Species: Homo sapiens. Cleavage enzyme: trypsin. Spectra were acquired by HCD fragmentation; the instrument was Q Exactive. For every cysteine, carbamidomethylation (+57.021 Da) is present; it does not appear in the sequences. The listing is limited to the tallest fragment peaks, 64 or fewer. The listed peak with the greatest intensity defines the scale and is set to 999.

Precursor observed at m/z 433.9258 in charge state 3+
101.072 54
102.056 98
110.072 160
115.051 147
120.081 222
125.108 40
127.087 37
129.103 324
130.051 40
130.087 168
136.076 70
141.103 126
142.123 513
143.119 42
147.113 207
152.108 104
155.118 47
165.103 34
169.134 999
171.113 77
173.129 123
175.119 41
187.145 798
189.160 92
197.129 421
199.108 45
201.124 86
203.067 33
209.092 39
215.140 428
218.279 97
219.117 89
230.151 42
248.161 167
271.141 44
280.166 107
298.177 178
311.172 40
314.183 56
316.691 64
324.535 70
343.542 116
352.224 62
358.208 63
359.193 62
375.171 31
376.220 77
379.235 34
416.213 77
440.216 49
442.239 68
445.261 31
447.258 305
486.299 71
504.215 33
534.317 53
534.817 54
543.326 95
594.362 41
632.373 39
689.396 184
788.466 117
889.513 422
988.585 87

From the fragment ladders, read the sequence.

With m/z 433.9258 and charge 3+, the precursor has a neutral mass of 1298.756 Da.

We read the y series from the C-terminus, starting from water plus a proton (19.018):
y1 147.113: +128.095 = K
y2 248.161: +101.048 = T
y3 376.220: +128.059 = Q
y4 447.258: +71.038 = A
y 689.396: +242.138 = a gap consistent with E + L/I, or K + N
y 788.466: +99.070 = V
y 889.513: +101.047 = T
y 988.585: +99.072 = V
Remaining mass between the last y ion and MH+: 311.18 = residues not identified by this step

Sequence with mass gaps: [gap 311.18]VTV[gap 242.138]AQTK.

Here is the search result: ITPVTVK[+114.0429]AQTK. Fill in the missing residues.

311.18: ITP, 311.185 by calculation
242.138: K[+114.0429], 242.138 by calculation
Its calculated mass is 1298.756 Da, and the precursor gives 1298.756.

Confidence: 99%
Peak labels:
147.113 → y1
248.161 → y2
376.220 → y3
447.258 → y4
689.396 → y5
788.466 → y6
889.513 → y7
445.261 → y7²⁺
988.585 → y8
543.326 → y9²⁺
215.140 → b2
129.103 → y1-H2O
130.087 → y1-NH3
230.151 → y2-H2O
358.208 → y3-H2O
359.193 → y3-NH3
534.317 → y9-H2O²⁺
197.129 → b2-H2O
187.145 → a2
171.113 → internal TP-CO
173.129 → internal VT-CO
199.108 → internal TP
201.124 → internal VT
280.166 → internal TPV-H2O
298.177 → internal TPV
314.183 → internal K[+114.0429]A
442.239 → internal K[+114.0429]AQ
101.072 → imm. Q
534.817 → y9-H2O²⁺ 13C